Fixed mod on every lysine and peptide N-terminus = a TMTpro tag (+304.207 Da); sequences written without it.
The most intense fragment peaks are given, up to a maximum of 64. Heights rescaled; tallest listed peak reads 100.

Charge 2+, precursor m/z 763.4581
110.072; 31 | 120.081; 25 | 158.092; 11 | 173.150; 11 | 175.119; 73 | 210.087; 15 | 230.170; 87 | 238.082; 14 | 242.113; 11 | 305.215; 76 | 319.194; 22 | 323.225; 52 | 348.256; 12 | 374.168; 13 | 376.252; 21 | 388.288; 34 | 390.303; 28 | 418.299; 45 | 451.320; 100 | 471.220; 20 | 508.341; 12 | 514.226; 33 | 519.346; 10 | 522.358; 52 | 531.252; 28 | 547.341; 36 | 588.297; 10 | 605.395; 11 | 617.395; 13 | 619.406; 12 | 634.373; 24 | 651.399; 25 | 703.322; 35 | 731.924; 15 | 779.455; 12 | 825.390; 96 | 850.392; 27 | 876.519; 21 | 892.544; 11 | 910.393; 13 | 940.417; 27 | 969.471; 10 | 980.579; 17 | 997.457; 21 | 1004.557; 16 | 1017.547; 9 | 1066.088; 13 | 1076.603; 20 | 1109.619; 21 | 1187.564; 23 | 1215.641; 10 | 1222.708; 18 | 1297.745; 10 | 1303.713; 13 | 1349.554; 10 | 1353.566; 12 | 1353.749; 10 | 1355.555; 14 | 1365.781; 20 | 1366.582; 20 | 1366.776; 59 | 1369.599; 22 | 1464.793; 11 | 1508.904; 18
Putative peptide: LESLQEAK
Est. probability: 99%
Other possibilities: none
Monoisotopic mass: 1524.9009 Da; Backbone bonds with an ion: 7 of 7; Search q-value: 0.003; Protein match: Protein Shroom3 (Shroom3, Q9QXN0); Position in protein: 1784-1791; Protein's organism: Mus musculus; Order not shown by the fragments: none
Assigned peaks: 451.320 -> y(1), 522.358 -> y(2), 651.399 -> y(3), 779.455 -> y(4), 892.544 -> y(5), 418.299 -> b(1), 547.341 -> b(2), 634.373 -> b(3), 1004.557 -> b(6), 390.303 -> a(1), 519.346 -> a(2), 305.215 -> intact tag

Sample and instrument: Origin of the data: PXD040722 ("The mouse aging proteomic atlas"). Sample organism: Mus musculus. Proteins were cut into peptides with trypsin. Instrument of acquisition: Orbitrap Fusion Lumos.